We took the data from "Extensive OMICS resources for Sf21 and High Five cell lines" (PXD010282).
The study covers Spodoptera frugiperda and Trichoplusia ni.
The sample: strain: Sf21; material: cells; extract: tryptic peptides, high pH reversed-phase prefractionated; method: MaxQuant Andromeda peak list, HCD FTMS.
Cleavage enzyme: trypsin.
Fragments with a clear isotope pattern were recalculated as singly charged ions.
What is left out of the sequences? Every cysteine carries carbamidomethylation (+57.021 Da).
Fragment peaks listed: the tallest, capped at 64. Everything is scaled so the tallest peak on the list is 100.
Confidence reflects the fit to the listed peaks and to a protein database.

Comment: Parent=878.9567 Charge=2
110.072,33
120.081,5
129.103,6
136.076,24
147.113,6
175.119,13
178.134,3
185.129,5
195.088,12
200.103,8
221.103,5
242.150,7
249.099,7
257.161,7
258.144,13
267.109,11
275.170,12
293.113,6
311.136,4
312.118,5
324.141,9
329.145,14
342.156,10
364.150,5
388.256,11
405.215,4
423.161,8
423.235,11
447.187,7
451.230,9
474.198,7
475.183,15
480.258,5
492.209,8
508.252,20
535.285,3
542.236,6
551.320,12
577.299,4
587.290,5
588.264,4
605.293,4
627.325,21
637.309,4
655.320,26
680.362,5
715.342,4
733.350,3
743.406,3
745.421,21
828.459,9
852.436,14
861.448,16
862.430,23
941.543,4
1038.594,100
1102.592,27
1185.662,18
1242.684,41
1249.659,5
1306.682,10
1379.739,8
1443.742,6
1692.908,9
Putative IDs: {"LAEHGFPIM[+15.9949]PITASTR": "very strong, 99%"}
Modifications: oxidation on M9; Elemental formula: C78H125N21O23S; Theoretical neutral mass: 1755.8978 Da; Mass error: +0.6 ppm; Share of listed intensity explained: 55%
Ion assignments: immonium H (110.07) | immonium F (120.08) | y1 (175.12) | b2 (185.13) | internal HGF (342.16) | a4 (423.24) | b4 (451.23) | a5 (480.26) | b5 (508.25) | y5 (535.29) | a6 (627.33) | b6-H2O (637.31) | b6 (655.32) | y7 (745.42) | y8-CH4SO (828.46) | y9-CH4SO (941.54) | y10-CH4SO (1038.59) | y10 (1102.59) | y11-CH4SO (1185.66) | y12-CH4SO (1242.68) | y11 (1249.66) | y12 (1306.68) | y13-CH4SO (1379.74) | y13 (1443.74)